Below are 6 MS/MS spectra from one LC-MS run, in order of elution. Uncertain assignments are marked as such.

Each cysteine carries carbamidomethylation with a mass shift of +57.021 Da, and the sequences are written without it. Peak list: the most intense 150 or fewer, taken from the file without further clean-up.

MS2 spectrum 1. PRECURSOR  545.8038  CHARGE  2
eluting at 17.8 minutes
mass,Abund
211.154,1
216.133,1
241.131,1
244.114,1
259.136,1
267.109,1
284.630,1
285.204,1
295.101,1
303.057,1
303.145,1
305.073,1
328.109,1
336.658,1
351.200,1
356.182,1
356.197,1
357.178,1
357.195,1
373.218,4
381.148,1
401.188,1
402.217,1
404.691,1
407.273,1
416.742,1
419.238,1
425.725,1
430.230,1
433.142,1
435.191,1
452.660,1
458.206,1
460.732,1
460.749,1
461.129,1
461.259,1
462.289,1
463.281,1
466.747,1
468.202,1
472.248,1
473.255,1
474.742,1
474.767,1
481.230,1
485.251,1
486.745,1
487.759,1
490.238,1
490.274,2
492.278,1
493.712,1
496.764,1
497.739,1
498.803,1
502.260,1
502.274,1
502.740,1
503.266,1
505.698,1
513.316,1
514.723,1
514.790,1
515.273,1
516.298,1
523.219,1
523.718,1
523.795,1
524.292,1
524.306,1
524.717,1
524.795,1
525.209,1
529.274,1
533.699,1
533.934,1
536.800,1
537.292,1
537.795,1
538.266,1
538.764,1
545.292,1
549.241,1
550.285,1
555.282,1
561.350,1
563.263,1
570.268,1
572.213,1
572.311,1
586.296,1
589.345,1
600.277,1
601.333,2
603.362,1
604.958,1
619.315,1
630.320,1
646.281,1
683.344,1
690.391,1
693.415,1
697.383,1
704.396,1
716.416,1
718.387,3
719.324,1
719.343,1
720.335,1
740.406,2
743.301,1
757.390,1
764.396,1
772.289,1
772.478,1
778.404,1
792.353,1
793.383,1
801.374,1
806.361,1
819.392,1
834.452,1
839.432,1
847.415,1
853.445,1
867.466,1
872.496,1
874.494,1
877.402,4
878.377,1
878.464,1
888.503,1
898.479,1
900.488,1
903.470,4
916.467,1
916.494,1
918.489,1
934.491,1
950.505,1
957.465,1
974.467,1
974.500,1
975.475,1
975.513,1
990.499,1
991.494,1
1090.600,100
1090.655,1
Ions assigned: 373.218 y3+ +PTR; 502.260 y4+ +E; 601.333 y5+ +V; 460.749 y7++ +YR; 490.274 b4+; 589.345 b5+ +V; 718.387 b6+ +E; 916.494 b8+ +PT; 259.136 y2-NH3+; 356.197 y3-NH3+; 740.406 y6-NH3+; 903.470 y7-NH3+; 974.500 y8-NH3+; 487.759 y8-NH3++; 572.311 b5-NH3+; 898.479 b8-H2O+; 561.350 a5+; 690.391 a6+; 536.800 p-H2O++; 537.292 p-NH3++; 1090.600 p+; 537.795 p-NH3++ M+1
Ranked matches:
1. VAYRVEPTR (0.90)
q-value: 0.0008; From protein: DNA-directed RNA polymerase subunit alpha (rpoA, B8H4F8); Protein's organism: Caulobacter vibrioides; Measured neutral mass: 1089.593 Da; Order not fixed by the main ion series: V1-A2, Y3-R4, P7-T8

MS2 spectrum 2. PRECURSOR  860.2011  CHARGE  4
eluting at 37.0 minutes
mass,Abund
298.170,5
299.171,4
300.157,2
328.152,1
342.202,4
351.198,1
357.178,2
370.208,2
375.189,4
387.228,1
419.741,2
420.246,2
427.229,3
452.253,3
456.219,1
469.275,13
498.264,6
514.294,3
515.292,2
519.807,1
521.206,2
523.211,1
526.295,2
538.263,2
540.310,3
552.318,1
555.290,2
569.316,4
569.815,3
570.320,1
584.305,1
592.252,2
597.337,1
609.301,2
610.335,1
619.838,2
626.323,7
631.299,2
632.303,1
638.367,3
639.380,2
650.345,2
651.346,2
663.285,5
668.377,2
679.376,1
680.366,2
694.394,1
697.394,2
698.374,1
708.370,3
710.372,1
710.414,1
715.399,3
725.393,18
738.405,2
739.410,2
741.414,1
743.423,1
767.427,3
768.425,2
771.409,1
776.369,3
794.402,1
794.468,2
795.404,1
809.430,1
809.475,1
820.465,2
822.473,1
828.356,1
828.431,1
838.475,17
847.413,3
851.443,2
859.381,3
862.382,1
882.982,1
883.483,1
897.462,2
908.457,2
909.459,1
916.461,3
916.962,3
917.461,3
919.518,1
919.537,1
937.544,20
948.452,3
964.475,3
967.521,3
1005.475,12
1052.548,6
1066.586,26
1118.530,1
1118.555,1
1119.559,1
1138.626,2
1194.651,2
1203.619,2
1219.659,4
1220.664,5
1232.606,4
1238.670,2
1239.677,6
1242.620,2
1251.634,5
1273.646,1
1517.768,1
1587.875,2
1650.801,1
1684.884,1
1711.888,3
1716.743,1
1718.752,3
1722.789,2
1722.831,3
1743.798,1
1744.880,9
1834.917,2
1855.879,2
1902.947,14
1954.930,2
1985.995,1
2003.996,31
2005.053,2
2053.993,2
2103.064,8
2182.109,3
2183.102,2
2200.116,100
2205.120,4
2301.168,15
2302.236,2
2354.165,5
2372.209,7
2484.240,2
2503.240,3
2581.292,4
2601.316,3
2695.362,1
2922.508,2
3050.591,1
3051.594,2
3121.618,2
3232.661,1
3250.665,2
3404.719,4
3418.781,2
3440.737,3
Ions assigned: 1744.880 y15+; 916.461 y16++ +S; 1902.947 y17+ +A; 2003.996 y18+ +T; 2103.064 y19+ +V; 2200.116 y20+ +P; 2301.168 y21+ +T; 2372.209 y22+ +A; 370.208 b4+; 498.264 b5+ +Q; 626.323 b6+ +Q; 725.393 b7+ +V; 838.475 b8+ +I; 937.544 b9+ +V; 1066.586 b10+ +E; 1238.670 b12+ +AT; 1985.995 y18-H2O+; 2182.109 y20-H2O+; 1242.620 y23-NH3++; 2695.362 y25-H2O+; 2922.508 y27-H2O+; 3050.591 y28-H2O+; 3121.618 y29-H2O+; 3250.665 y30-NH3+; 609.301 b6-NH3+; 708.370 b7-NH3+; 820.465 b8-H2O+; 919.537 b9-H2O+; 1220.664 b12-H2O+; 697.394 a7+; 300.157 int(VEA); 342.202 int(IVE); 427.229 int(AQQV); 456.219 int(QAQQ); 469.275 int(QQVI); 916.962 y16++ M+1; 917.461 y16++ M+2; 2183.102 y20-H2O+ M+1; 3051.594 y28-H2O+ M+1
Ranked matches:
1. VAQAQQVIVEATPVTASGCVRPVENTNCLVVK (0.90)
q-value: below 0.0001; From protein: Lipoprotein (CCNA_03313, A0A0H3CC11); Protein's organism: Caulobacter vibrioides; Measured neutral mass: 3436.775 Da; Order not fixed by the main ion series: V1-A4, G18-K32

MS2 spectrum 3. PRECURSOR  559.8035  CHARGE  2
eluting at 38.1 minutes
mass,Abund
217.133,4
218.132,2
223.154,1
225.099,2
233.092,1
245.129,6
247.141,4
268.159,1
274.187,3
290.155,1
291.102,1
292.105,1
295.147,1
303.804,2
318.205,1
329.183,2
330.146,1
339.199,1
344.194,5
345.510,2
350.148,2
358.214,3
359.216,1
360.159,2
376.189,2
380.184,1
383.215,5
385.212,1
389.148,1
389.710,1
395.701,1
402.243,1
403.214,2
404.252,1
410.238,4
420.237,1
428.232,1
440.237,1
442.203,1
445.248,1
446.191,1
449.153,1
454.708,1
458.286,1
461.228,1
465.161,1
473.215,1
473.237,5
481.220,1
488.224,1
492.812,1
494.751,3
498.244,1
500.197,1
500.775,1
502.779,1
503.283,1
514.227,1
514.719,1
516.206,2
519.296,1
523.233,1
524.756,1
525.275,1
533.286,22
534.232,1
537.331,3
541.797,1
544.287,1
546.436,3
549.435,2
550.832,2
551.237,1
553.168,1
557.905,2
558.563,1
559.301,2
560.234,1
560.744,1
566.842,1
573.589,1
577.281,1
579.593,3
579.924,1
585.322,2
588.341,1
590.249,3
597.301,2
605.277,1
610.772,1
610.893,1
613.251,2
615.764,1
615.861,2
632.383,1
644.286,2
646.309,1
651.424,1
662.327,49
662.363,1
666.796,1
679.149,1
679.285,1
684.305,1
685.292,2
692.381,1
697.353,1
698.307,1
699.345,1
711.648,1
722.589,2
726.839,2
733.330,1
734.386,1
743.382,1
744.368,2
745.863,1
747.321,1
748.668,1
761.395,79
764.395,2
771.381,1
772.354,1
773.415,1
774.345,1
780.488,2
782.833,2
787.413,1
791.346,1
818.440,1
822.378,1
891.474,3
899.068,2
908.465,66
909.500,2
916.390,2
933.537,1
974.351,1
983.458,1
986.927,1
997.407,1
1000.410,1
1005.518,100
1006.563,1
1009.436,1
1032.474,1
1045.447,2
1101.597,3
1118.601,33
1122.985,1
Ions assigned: 274.187 y2+ +VR; 402.243 y3+ +Q; 533.286 y4+ +M; 662.327 y5+ +E; 761.395 y6+ +V; 908.465 y7+ +F; 1005.518 y8+ +P; 358.214 b3+ +LPF; 743.382 y6-H2O+; 744.368 y6-NH3+; 494.751 y8-NH3++; 699.345 b6-H2O+; 1118.601 p+; 217.133 int(PF-CO); 245.129 int(PF); 247.141 int(FV); 344.194 int(PFV); 360.159 int(VEM); 376.189 int(FVE); 389.148 int(EMQ); 473.237 int(PFVE); 359.216 b3+ M+1
Ranked matches:
1. LPFVEMQVR (0.99)
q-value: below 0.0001; From protein: FtsZ-localized protein A (fzlA, A0A0H3CDY2); Protein's organism: Caulobacter vibrioides; Measured neutral mass: 1117.592 Da; Order not fixed by the main ion series: V8-R9

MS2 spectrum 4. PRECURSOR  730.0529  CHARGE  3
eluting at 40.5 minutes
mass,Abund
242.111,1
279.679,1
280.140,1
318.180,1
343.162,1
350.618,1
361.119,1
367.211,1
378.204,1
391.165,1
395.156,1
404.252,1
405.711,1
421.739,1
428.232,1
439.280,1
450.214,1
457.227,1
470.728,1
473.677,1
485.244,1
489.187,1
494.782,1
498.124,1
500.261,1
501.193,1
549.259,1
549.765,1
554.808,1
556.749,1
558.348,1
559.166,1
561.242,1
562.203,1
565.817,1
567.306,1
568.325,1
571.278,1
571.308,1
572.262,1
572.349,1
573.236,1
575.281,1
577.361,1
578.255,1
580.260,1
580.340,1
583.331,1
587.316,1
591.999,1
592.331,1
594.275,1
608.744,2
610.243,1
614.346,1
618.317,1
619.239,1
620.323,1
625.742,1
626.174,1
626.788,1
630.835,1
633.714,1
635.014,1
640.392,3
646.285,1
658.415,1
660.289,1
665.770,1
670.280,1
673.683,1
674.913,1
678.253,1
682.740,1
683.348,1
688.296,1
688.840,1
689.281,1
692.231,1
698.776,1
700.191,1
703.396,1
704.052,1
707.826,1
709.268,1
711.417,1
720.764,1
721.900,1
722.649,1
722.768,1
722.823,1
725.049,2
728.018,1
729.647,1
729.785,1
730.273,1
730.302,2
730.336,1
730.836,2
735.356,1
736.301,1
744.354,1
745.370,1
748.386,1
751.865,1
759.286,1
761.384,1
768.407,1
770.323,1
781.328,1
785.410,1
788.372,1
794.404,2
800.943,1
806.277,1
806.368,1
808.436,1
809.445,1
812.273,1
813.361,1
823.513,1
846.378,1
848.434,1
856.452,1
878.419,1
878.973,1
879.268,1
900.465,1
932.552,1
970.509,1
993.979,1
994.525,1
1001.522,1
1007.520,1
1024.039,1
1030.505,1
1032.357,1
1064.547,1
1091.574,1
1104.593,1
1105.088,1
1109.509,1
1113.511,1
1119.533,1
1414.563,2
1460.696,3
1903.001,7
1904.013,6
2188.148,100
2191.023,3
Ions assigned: 558.348 y4+; 279.679 y4++; 932.552 y8+; 580.340 y10++ +NL; 1903.001 y16+; 635.014 y16+++; 571.278 b5+; 572.262 b10++; 1460.696 b13+ +LGF; 1007.520 b18++; 428.232 y3-NH3+; 640.392 y5-NH3+; 711.417 y6-NH3+; 878.973 y15-NH3++; 770.323 b7-NH3+; 2188.148 p+; 1904.013 y16+ M+1
Ranked matches:
1. AVDERDTLENLGFAVLNRR (0.90)
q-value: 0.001; From protein: Peptidase, M16 family (CCNA_02721, A0A0H3CCX1); Protein's organism: Caulobacter vibrioides; Measured neutral mass: 2187.137 Da; Order not fixed by the main ion series: A1-D3, E4-R5, D6-E9, G12-F13, A14-V15, L16-R18

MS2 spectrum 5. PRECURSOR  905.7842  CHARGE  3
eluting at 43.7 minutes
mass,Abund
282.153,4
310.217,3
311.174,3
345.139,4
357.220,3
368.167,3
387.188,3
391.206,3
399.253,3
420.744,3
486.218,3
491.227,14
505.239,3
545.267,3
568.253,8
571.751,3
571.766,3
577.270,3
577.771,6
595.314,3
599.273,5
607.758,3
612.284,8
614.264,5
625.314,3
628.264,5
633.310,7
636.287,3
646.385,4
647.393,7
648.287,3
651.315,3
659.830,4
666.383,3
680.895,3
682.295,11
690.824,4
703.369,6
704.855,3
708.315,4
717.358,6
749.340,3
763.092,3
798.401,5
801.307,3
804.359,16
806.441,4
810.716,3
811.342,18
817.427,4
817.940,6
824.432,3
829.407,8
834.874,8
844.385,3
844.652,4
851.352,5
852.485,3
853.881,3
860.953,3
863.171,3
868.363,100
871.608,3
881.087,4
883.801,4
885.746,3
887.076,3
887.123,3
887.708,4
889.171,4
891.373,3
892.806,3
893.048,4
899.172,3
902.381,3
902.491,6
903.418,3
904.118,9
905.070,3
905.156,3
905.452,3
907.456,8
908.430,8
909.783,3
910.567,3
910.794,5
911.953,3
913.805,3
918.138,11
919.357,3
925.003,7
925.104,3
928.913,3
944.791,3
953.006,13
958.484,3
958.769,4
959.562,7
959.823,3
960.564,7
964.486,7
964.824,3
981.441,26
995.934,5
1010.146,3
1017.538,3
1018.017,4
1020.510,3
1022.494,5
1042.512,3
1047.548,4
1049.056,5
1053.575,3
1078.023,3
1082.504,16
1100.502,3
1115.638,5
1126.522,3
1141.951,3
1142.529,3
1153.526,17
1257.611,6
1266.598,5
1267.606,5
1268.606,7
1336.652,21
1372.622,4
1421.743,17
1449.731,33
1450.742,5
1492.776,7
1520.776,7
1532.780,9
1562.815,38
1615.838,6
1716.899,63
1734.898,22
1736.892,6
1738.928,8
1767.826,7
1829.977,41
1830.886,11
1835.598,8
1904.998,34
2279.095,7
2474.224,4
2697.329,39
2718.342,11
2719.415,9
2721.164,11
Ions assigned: 568.253 y4+; 682.295 y5+ +N; 811.342 y6+ +E; 868.363 y7+ +G; 981.441 y8+ +I; 491.227 y8++; 1082.504 y9+ +T; 1153.526 y10+ +A; 577.270 y10++; 1266.598 y11+ +I; 2474.224 y22+; 1336.652 b13+; 1449.731 b14+ +L; 1562.815 b15+ +I; 817.427 b16++ +A; 1734.898 b17+ +T; 1904.998 b19+ +IG; 953.006 b19++; 1017.538 b20++ +E; 851.352 y7-NH3+; 545.267 y10-CH4SO++; 1257.611 y23-NH3++; 659.830 b13-H2O++; 1615.838 b16-H2O+; 1716.899 b17-H2O+; 1829.977 b18-H2O+; 1421.743 a14+; 345.139 int(GGET); 387.188 int(GETV); 1267.606 y11+ M+1; 1268.606 y11+ M+2; 1450.742 b14+ M+1
Ranked matches:
1. LAGGETVQDHLTNLIATIGENM(ox)M(ox)VR (0.90)
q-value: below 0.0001; From protein: Elongation factor Ts (tsf, B8GWS2); Protein's organism: Caulobacter vibrioides; Measured neutral mass: 2714.331 Da; Order not fixed by the main ion series: L1-G3, G4-N13, M22-R25

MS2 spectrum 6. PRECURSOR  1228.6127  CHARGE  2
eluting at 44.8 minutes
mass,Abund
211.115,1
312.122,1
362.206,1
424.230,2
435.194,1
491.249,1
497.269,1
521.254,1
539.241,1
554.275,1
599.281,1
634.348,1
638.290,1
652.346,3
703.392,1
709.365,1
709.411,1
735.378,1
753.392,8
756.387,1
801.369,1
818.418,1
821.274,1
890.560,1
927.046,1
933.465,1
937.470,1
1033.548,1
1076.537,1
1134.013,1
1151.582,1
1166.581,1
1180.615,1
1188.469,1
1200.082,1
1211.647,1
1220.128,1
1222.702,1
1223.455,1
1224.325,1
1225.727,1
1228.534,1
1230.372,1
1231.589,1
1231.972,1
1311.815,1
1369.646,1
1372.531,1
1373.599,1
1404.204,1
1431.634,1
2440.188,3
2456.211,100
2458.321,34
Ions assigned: 362.206 y3+ +NTK; 491.249 y4+ +E; 703.392 y6+ +IV; 818.418 y7+ +D; 933.465 y8+ +D; 652.346 b6+; 753.392 b7+ +T; 937.470 b9+ +PS; 435.194 b4-NH3+; 521.254 b5-H2O+; 735.378 b7-H2O+; 211.115 a2+; 2456.211 p+
Ranked matches:
1. THVNSLTPSDITSAVDDIVENTK (0.60)
Measured neutral mass: 2455.211 Da

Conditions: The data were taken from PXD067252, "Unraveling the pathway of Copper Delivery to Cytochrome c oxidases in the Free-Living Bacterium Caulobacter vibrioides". This one is from Caulobacter vibrioides NA1000. Experimental condition: strain: NA1000; material: whole cells. Digestion of the proteins employed trypsin. Measured on timsTOF Pro.